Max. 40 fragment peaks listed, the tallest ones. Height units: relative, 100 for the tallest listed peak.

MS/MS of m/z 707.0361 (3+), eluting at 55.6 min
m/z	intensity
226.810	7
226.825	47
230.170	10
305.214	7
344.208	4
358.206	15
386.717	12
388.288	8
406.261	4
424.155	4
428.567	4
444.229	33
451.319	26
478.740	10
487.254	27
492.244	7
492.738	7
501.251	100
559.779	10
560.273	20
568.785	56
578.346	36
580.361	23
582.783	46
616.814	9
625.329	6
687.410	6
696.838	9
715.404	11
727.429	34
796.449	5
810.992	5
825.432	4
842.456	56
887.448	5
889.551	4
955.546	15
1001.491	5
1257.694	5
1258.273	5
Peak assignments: 451.319: y1 +K[+304.2071], 580.361: y2 +E, 727.429: y3 +F, 842.456: y4 +N[+0.9840], 955.546: y5 +I, 406.261: b1 +[+304.2071]-T, 578.346: b3 +TA, 715.404: b4 +H, 358.206: b4++, 386.717: b5++ +G, 887.448: b6 +D, 444.229: b6++, 1001.491: b7 +N, 501.251: b7++, 582.783: b8++ +Y, 696.838: b10++ +IN[+0.9840], 825.432: y4-NH3, 492.244: b7-H2O++, 492.738: b7-NH3++, 687.410: a4, 424.155: HGDN internal, 305.214: tag ion
Best candidate: [+304.2071]-TTAHGDNYIN[+0.9840]FEK[+304.2071] (prob. 0.99)
Modified residues: a TMTpro tag on the N-terminus, deamidation on N10 and a TMTpro tag on K13 | Molecular formula: C82[13C]14H145N19[15N]4O30 | Monoisotopic mass: 2118.0879 Da | Mass error: -0.7 ppm | Explained intensity: 66% | Cleavages seen: 11 of 12 | Precursor neutral mass: 2118.086 Da

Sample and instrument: Digestion enzyme: trypsin. The experiment used Orbitrap Fusion Lumos as its mass spectrometer.